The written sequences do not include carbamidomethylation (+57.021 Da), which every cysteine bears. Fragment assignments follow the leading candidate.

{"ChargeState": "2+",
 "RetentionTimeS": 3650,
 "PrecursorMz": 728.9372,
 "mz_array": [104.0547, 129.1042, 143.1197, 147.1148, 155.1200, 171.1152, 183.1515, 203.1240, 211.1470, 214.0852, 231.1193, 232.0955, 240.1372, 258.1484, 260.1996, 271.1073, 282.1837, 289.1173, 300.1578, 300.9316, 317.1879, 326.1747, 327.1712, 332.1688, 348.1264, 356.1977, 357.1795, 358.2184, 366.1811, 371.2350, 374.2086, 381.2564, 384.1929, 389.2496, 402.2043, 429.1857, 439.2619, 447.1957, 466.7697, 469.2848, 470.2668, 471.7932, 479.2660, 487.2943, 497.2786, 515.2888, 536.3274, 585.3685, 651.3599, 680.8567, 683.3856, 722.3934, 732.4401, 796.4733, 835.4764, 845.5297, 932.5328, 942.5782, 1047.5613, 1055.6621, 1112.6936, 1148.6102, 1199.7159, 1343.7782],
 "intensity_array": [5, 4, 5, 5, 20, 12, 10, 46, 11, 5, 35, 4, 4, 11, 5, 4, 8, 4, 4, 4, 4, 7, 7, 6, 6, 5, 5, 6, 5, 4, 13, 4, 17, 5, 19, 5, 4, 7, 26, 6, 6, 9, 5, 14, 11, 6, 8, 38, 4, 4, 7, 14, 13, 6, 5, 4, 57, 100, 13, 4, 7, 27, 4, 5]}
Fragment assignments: y1-H2O 129.1042; a2 143.1197; y1 147.1148; b2 171.1152; internal GSS-H2O 214.0852; internal GSS 232.0955; b3-H2O 240.1372; b3 258.1484; y2 260.1996; internal GSSG 289.1173; internal PVE 326.1747; b4-H2O 327.1712; internal PLF 358.2184; y3-H2O 371.2350; a5 374.2086; internal GLPL 381.2564; b5-H2O 384.1929; b5 402.2043; internal PVEL 439.2619; y8^2 471.7932; a6 487.2943; b6-H2O 497.2786; b6 515.2888; y5 585.3685; internal PLFPVE 683.3856; y6 732.4401; y7 845.5297; y8 942.5782; y9 1055.6621; y10 1112.6936; y11 1199.7159; y13 1343.7782
Proposed sequence: IGSSGLPLFPVELK
Assignment confidence: firm
Alternative assignments: nothing close
Formula: C69H113N15O19
Calculated mass: 1455.8337 Da
Matched intensity: 49%
Bond coverage: 11 of 13
From protein: 2-succinylbenzoate--CoA ligase (menE, A0AAW8R678)

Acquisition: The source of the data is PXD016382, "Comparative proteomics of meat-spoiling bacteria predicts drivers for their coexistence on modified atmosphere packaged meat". The sample: material: bacterial cells; medium: meat simulation medium; time: exponential growth phase. Proteins were subjected to digestion with trypsin. Spectra were recorded on Q Exactive HF-X using HCD fragmentation.